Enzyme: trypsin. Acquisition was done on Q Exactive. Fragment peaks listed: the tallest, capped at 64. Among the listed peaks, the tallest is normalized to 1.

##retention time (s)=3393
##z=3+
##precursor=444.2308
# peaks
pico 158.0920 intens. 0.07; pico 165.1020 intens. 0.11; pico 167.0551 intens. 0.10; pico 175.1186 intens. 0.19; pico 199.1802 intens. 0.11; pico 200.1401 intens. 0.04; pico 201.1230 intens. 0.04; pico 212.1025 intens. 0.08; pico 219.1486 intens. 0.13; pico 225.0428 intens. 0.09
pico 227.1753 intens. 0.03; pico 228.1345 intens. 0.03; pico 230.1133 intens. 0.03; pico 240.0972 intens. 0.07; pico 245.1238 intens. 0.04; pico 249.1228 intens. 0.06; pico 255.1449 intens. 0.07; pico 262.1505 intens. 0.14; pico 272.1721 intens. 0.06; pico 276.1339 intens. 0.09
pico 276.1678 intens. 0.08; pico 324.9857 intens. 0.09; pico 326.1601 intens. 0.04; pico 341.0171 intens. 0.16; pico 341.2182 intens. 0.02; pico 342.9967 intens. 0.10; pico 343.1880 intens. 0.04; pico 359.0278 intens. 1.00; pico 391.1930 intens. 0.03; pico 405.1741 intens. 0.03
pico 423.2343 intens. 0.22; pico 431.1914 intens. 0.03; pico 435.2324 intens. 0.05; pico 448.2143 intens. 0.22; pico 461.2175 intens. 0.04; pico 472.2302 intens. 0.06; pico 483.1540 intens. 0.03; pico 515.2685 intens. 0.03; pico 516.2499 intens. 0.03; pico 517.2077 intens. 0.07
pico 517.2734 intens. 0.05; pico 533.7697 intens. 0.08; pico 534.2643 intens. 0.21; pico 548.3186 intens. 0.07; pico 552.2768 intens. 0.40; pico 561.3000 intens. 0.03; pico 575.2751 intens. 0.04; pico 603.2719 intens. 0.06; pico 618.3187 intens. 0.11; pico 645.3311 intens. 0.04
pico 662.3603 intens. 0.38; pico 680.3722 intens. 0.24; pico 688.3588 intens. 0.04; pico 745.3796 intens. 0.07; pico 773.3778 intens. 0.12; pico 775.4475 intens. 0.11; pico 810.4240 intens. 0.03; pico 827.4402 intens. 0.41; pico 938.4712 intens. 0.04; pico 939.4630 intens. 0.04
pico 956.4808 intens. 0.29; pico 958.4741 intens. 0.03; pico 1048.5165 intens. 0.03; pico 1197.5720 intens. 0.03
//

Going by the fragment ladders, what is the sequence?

The neutral mass of the precursor (m/z 444.2308, 3+) is 1329.671 Da.

y ladder, read from the C-terminal end, beginning with water plus a proton (19.018):
y1 175.1186: +156.1008 = R
y2 276.1678: +101.0492 = T
y3 423.2343: +147.0665 = F
y4 552.2768: +129.0425 = E
y5 680.3722: +128.0954 = K
y6 827.4402: +147.0680 = F
y7 956.4808: +129.0406 = E
Mass difference, last y ion to MH+: 374.20 = a gap, not read here

That gives [gap 374.20]EFKEFTR; these steps do not settle the rest.

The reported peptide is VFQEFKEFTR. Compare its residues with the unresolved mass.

374.20 = VFQ (calculated 374.195)
Total: 1329.672 Da calculated, 1329.671 Da from the precursor.

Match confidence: 99%
Peak annotations:
  158.0920 y1-NH3
  175.1186 y1
  219.1486 a2
  249.1228 internal FT
  276.1339 internal FQ
  276.1678 y2
  405.1741 internal FQE
  423.2343 y3
  533.7697 y8-H2O++
  534.2643 y4-H2O
  552.2768 y4
  662.3603 y5-H2O
  680.3722 y5
  827.4402 y6
  938.4712 y7-H2O
  939.4630 y7-NH3
  956.4808 y7